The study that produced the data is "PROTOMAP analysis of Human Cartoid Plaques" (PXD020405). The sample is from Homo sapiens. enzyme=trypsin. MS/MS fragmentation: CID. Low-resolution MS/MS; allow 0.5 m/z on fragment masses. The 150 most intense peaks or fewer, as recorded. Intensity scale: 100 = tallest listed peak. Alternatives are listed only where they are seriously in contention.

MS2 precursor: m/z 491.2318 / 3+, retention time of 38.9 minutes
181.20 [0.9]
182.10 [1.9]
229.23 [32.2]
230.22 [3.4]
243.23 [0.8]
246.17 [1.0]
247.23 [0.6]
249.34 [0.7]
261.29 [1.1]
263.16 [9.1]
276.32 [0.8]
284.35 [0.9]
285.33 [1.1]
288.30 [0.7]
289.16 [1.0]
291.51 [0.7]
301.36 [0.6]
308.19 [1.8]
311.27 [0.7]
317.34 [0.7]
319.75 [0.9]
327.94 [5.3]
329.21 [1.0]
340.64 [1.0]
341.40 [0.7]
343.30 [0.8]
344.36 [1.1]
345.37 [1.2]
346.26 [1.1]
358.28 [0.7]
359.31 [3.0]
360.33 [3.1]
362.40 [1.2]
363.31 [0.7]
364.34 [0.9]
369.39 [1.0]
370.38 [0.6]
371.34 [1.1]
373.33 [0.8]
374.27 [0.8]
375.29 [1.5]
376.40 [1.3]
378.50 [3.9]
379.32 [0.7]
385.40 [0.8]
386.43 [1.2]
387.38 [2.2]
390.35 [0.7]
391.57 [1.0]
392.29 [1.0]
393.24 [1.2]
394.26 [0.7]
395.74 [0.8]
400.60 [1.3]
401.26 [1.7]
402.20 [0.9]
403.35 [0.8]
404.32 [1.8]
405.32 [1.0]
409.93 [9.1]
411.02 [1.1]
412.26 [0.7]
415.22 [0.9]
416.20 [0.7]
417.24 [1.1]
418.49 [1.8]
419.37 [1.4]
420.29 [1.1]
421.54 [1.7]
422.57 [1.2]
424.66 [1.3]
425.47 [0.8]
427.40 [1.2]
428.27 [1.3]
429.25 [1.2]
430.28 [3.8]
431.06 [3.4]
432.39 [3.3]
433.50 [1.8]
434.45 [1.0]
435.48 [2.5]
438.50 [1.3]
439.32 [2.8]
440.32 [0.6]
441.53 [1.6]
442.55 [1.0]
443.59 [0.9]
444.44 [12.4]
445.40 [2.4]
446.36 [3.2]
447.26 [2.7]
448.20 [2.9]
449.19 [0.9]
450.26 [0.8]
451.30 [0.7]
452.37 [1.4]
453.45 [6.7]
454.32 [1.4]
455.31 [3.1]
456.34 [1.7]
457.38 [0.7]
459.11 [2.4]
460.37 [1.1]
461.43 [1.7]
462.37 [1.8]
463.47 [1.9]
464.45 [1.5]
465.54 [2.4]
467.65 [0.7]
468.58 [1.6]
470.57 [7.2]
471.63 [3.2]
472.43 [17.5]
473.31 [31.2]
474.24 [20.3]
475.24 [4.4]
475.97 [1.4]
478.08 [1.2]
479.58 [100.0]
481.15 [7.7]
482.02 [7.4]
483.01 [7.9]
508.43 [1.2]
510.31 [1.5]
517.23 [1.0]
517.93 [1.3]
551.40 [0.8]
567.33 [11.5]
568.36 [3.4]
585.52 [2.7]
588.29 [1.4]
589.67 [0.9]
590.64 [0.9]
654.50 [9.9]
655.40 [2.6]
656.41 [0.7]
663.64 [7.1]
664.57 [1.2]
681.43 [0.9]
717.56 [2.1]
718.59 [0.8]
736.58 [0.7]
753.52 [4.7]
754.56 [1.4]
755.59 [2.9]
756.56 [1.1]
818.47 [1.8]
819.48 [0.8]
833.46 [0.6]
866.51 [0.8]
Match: KGVC[Propionamide]EETSGAYEK
Chance of being right: 50%
Marked peaks: y6++ (327.94); b6++ (359.31); b7++ (409.93); y3 (439.32); y3 iso1 (440.32); b8-H2O++ (444.44); b8++ (453.45); b4 (459.11); y5 (567.33); y5 iso1 (568.36); y6 or b12-H2O++ (654.50)